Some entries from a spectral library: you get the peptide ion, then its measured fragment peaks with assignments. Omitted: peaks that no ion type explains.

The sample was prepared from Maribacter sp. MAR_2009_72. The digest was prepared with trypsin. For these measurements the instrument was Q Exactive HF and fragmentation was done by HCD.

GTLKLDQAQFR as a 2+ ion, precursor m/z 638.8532
> 101.071 21 imm(Q)
> 120.081 49 imm(F)
> 175.119 27 y1
> 254.149 23 b3-H2O
> 503.276 30 y8++
> 521.278 16 y4
> 629.843 28 precursor-H2O++
> 630.337 20 precursor-NH3++
> 649.338 41 y5
> 764.368 78 y6
> 877.450 100 y7
> 1005.545 26 y8
Confidence: 99%